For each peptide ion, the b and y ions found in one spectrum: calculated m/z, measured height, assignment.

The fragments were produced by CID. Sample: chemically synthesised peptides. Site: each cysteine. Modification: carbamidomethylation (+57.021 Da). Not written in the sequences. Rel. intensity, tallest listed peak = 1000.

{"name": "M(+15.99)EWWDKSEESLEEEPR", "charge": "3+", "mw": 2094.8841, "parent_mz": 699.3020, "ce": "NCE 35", "mz": [201.111,272.172,277.085,330.153,386.695,401.214,430.211,463.165,490.203,494.733,530.257,554.724,559.254,602.770,619.245,649.244,659.299,662.761,719.303,724.331,764.271,772.384,783.824,817.371,848.346,859.416,892.366,910.410,912.867,961.393,974.932,979.398,988.458,1108.440,1117.501,1204.533,1237.483,1324.515,1332.628,1437.599,1566.642], "intensity": [2,201,53,22,53,117,74,154,29,29,455,64,11,22,214,112,1000,419,184,97,79,227,404,306,211,208,31,342,248,66,53,20,82,53,9,4,56,39,2,24,7], "ann": ["y3^2","y2","b2","y5^2","y6^2","y3","y7^2","b3","b7^2","y8^2","y4","b8^2","y9^2","y10^2","b9^2","b4","y5","b10^2","b11^2","y12^2","b5","y6","b12^2","y13^2","b13^2","y7","b6","y14^2","b14^2","b15^2","y15^2","b7","y8","b8","y9","y10","b9","b10","y11","b11","b12"]}

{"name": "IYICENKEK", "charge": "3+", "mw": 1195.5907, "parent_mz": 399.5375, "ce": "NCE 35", "mz": [147.113,259.650,277.155,324.172,390.239,404.187,404.250,460.729,461.229,518.293,525.750,542.261,550.269,647.336,679.312,793.355,807.367,920.451,921.450], "intensity": [8,27,152,1,7,17,17,1000,538,9,6,990,3,16,5,2,15,1,2], "ann": ["y1","y4^2","b2","y5^2","b3","y6^2","y3","y7^2","b7^2","y4","b8^2","y8^2","b4","y5","b5","b6","y6","y7","b7"]}

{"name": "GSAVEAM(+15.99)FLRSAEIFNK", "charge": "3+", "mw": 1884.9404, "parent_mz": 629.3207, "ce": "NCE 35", "mz": [216.098,261.156,261.158,315.166,361.198,408.224,444.209,482.764,515.246,521.308,539.771,583.287,612.840,618.806,650.351,662.281,683.327,686.358,721.388,721.877,739.869,786.398,808.420,809.350,813.403,835.932,870.425,871.451,922.434,964.521,1077.605,1078.535,1165.567,1236.604,1365.647,1371.709,1442.746], "intensity": [14,13,13,51,3,43,38,123,21,59,137,34,52,108,201,16,116,74,20,212,100,1000,80,40,50,383,45,187,35,3,1,4,1,3,2,1,1], "ann": ["b3","y2","y4^2","b4","y6^2","y3","b5","y8^2","b6","y4","b10^2","b11^2","y10^2","b12^2","y5","b7","b13^2","y11^2","y6","y12^2","b14^2","y13^2","y7","b8","b15^2","y14^2","b16^2","y15^2","b9","y8","y9","b10","b11","b12","b13","y11","y12"]}